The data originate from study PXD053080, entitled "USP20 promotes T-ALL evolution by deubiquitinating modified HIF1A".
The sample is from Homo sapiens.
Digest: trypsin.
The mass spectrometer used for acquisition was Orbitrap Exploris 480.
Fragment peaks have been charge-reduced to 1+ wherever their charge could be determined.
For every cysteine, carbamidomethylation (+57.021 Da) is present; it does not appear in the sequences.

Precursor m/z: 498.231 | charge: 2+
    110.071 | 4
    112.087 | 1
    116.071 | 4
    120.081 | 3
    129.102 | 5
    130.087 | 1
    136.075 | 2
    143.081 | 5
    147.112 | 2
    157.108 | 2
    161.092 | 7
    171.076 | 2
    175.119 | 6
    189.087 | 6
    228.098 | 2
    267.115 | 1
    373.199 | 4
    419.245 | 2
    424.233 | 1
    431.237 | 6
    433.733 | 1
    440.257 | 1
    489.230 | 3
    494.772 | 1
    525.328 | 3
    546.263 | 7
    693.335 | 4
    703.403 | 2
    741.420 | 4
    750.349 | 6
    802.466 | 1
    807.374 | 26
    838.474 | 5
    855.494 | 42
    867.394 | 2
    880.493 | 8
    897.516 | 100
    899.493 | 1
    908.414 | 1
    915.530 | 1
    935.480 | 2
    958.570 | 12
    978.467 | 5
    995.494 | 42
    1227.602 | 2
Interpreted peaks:
  807.37 y8
  546.26 y5
  161.09 a2
  431.24 y4
  175.12 y1
  189.09 b2
  750.35 y7
  693.34 y6
  120.08 Imm-F
  489.23 parent-H2O²⁺
  157.11 y1-H2O
  228.10 b3-H2O
  171.08 b2-H2O
  112.09 Imm-R-NH3
  908.41 y9
Best candidate: STGGFDGQAR
Assignment confidence: confident
Mods: none
Elemental formula: C40H62N14O16
Calculated monoisotopic mass: 994.4468 Da
Share of listed intensity explained: 23%
Source protein: RNA-binding protein 14 (RBM14, Q96PK6)
Species: Homo sapiens
Stretches of unproven order: G7-A9